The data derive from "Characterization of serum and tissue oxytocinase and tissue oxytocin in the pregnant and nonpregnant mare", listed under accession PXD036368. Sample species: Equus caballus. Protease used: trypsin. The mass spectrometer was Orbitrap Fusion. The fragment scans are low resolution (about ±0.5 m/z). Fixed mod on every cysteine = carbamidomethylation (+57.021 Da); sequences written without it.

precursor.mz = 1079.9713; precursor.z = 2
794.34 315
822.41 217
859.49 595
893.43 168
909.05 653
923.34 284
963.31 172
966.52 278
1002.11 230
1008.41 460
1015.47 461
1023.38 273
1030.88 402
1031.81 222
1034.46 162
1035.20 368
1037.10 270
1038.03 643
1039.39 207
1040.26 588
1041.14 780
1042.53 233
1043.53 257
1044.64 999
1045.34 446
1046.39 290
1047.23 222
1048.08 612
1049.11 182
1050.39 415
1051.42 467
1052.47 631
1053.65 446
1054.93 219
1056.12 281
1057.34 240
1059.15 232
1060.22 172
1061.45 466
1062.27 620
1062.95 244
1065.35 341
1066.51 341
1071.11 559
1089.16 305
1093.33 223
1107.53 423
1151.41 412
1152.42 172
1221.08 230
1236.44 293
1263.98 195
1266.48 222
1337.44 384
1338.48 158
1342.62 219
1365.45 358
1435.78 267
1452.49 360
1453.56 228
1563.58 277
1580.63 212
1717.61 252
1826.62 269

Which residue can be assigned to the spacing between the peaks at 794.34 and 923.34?
Here the gap is 129.00, a match for glutamate (E) with its residue mass of 129.04.

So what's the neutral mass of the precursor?
The m/z less the proton mass (1.00728), all multiplied by 2, is 2157.928 Da.

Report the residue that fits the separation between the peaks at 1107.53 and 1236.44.
It works out to 128.91, which fits glutamate (E) (residue mass 129.04).

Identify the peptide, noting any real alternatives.
GVADVHQDADVEEGTTSDGEK
Assignment confidence: 99%

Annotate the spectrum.
794.34 = y8 | 923.34 = y9 +E | 1052.47 = y10 +E | 1151.41 = y11 +V | 1266.48 = y12 +D | 1337.44 = y13 +A | 1452.49 = y14 +D | 1580.63 = y15 +Q | 1717.61 = y16 +H | 859.49 = y16 2+ | 909.05 = y17 2+ +V | 966.52 = y18 2+ +D | 1002.11 = y19 2+ +A | 1051.42 = y20 2+ +V | 822.41 = b8 | 893.43 = b9 +A | 1008.41 = b10 +D | 1107.53 = b11 +V | 1236.44 = b12 +E | 1365.45 = b13 +E | 1826.62 = b18 | 1563.58 = y15-NH3 | 1042.53 = y20-H2O 2+ | 1071.11 = precursor-H2O 2+ | 1053.65 = y10 isotope | 1152.42 = y11 isotope | 1338.48 = y13 isotope | 1453.56 = y14 isotope

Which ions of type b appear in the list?
b8, b9, b10, b11, b12, b13 and b18.

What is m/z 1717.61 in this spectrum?
Peak at m/z 1717.61, assigned y16: the last 16 residues (HQDADVEEGTTSDGEK), charge 1+.